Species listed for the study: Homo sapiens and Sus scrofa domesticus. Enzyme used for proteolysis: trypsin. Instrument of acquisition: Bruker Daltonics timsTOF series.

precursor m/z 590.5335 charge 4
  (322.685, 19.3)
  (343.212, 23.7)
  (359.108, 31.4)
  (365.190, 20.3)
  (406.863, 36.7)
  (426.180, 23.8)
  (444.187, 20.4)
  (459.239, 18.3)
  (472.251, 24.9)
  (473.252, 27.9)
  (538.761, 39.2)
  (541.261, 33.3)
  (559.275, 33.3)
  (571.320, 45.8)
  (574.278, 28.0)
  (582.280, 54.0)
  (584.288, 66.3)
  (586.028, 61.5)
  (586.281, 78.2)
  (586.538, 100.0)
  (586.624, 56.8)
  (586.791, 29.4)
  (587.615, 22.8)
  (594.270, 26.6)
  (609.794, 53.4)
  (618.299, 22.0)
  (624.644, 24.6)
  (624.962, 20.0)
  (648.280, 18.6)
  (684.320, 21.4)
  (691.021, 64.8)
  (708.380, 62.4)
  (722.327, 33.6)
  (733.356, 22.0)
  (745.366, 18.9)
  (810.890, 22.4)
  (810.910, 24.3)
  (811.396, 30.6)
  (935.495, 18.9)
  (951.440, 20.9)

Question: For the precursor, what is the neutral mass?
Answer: Taking the proton mass 1.00728 off the m/z and then multiplying by 4 gives 2358.105 Da.

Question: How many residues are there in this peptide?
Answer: Number of residues: 21.

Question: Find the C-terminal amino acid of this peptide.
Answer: Arginine, written R.

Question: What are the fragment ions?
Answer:
586.538 p-NH3^4+ iso1
586.281 p-NH3^4+
584.288 b5-H2O
691.021 y19^3+
708.380 y6
586.028 p-H2O^4+
586.624 y16^3+
609.794 y11^2+
571.320 y5
538.761 y9^2+
406.863 y11^3+
722.327 b13^2+
359.108 b3-NH3
811.396 y15^2+ iso1
586.791 p-NH3^4+ iso2
574.278 y10^2+
472.251 y4
343.212 y3
810.890 y15^2+
648.280 int(PTFAAC(+57.02))

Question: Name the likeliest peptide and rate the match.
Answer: QC(+57.02)SILHGPTFAAC(+57.02)HAHVEPAR
Confidence: almost certain